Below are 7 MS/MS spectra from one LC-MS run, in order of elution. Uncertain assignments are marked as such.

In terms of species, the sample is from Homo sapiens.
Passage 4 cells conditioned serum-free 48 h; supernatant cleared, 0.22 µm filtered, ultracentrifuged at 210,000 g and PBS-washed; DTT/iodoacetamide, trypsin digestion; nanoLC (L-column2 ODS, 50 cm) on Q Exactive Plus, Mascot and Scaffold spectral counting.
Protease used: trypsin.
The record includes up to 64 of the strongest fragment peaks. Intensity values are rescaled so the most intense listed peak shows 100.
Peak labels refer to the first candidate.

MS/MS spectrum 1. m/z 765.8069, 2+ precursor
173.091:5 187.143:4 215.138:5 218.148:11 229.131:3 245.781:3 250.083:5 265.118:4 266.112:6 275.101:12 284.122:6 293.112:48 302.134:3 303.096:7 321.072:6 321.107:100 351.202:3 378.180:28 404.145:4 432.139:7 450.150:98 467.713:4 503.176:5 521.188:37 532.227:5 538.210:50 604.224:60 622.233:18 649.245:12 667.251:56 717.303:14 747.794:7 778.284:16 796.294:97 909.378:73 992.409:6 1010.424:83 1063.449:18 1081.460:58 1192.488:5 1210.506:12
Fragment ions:
173.091,int AT
187.143,int TL-28
215.138,int TL
218.148,y2
284.122,int EAT-18
293.112,a2
302.134,int EAT
303.096,b2-18
321.107,b2
378.180,y3
432.139,b3-18
450.150,b3
503.176,b4-18
521.188,b4
532.227,y9-18(2+)
538.210,y4
604.224,b5-18
622.233,b5
649.245,y5-18
667.251,y5
717.303,b6-18
778.284,y6-18
796.294,y6
909.378,y7
992.409,y8-18
1010.424,y8
1063.449,y9-18
1081.460,y9
1192.488,y10-18
1210.506,y10
Candidate: (+27.99)-EYEATLEEC(+57.02)C(+57.02)AK
Chance of being right: 0.90
Also possible: none in contention
Theoretical neutral mass: 1529.6014 Da | Intensity explained: 94% | Protein match: Albumin (ALB, P02769) | Location: 375-386 | Protein's organism: Bos taurus | Order not shown by the fragments: E1-Y2, A11-K12

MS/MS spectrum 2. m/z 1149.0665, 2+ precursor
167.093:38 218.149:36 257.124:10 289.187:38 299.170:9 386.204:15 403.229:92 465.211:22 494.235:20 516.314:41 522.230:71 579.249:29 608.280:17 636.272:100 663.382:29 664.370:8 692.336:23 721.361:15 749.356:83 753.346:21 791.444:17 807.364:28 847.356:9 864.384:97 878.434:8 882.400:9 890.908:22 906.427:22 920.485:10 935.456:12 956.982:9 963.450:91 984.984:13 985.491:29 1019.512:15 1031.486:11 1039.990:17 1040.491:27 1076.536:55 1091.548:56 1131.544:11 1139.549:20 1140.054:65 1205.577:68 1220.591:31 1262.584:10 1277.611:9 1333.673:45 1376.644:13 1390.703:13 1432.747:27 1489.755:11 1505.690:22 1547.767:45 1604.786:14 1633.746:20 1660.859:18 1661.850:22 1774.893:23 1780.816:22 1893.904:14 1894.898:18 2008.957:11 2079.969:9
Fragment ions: no assignments
Candidate: not identified

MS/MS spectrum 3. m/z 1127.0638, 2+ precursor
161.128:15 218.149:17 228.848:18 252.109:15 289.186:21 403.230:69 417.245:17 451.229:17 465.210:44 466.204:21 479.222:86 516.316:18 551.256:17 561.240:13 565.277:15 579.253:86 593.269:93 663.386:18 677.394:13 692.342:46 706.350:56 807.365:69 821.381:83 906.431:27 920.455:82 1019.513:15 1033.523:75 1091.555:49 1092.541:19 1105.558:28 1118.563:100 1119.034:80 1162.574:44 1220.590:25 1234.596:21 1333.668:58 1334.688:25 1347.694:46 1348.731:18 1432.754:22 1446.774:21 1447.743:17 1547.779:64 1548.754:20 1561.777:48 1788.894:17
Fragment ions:
218.149,y2
252.109,int HN
289.186,y3
403.230,y4
465.210,b4
516.316,y5
551.256,a5
561.240,b5-18
579.253,b5
663.386,y6
692.342,b6
821.381,b7
920.455,b8
1019.513,y18-17(2+)
1033.523,b9
1091.555,y10
1118.563,precursor-17(2+)
1162.574,b10
1220.590,y11
1333.668,y12
1432.754,y13
1561.777,y14
1788.894,y16
Candidate: (+27.99)-LGEHNIEVLEGNEQFINAAK
Chance of being right: 0.85
Also possible: none in contention
Theoretical neutral mass: 2252.1073 Da | Intensity explained: 55% | Order not shown by the fragments: L1-H4, G11-Q14, A19-K20

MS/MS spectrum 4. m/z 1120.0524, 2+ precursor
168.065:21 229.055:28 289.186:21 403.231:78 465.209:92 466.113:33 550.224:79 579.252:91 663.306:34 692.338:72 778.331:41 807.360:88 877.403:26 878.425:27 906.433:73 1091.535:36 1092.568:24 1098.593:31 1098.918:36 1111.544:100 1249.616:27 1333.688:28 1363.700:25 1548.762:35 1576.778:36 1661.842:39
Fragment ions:
289.186,y3
403.231,y4
465.209,b4
579.252,b5
692.338,b6
807.360,b7
906.433,b8
1091.535,y10
1111.544,precursor-17(2+)
1333.688,y12
Candidate: (+27.99)-LGEHNIDVLEGNEQFINAAK
Chance of being right: 0.40
Also possible: none in contention

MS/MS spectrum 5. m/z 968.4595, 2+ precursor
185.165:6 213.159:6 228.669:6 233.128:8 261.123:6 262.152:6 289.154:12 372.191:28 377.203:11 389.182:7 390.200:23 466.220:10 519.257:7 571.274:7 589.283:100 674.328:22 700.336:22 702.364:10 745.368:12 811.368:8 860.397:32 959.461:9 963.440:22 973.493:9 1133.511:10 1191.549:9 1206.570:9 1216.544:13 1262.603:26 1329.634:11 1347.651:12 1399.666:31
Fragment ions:
289.154,b2
372.191,b3-18
377.203,y3
390.200,b3
519.257,b4-18
571.274,y5-18
589.283,y5
674.328,b5
700.336,y12(2+)
702.364,y6
745.368,b6
860.397,b7
959.461,precursor-18(2+)
963.440,y8
973.493,b8
1133.511,b9
1191.549,y10
1216.544,b10-18
1262.603,y11
1329.634,b11-18
1347.651,b11
1399.666,y12
Candidate: (+27.99)-LFTFHADIC(+57.02)TLPDTEK
Chance of being right: 0.80
Also possible: none in contention

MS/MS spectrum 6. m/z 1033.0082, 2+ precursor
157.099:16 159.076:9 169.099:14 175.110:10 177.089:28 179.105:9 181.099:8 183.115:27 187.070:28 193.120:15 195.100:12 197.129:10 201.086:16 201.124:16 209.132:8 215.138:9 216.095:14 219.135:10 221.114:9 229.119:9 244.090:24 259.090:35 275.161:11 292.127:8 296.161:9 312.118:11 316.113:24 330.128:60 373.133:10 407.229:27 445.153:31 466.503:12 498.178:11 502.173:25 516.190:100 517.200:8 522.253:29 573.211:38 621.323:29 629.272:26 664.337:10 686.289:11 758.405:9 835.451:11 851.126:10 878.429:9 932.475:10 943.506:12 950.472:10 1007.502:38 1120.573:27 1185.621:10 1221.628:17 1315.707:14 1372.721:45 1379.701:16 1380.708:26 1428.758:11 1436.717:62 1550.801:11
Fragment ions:
159.076,a2
187.070,b2
312.118,int AEE-18
316.113,b3
330.128,int AEE
407.229,y3
445.153,b4
498.178,b5-18
516.190,b5
522.253,y4
621.323,y5
629.272,b6
835.451,y7
943.506,y8-64
1007.502,y8
1120.573,y9
1221.628,y10
1372.721,y12-64
1436.717,y12
Candidate: DAEEAISQTID(+57.02)TIVDM(+15.99)IK
Chance of being right: 0.75
Also possible: none in contention

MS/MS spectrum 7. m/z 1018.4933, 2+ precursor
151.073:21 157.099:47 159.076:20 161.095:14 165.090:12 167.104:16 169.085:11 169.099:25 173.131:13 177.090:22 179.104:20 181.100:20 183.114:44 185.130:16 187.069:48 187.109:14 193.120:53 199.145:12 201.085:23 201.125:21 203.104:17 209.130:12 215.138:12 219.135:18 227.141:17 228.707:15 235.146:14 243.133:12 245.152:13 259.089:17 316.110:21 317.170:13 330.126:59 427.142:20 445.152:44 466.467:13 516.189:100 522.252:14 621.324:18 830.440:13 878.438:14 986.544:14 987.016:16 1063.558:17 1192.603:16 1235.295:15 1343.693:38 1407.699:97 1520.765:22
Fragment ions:
159.076,a2
187.069,b2
316.110,b3
330.126,int AEE
427.142,b4-18
445.152,b4
516.189,b5
522.252,y4
621.324,y5
1063.558,y9
1192.603,y10
1343.693,y12-64
1407.699,y12
1520.765,y13
Candidate: DAEEAISQT(+27.99)IDTIVDM(+15.99)IK
Chance of being right: 0.80
Also possible: none in contention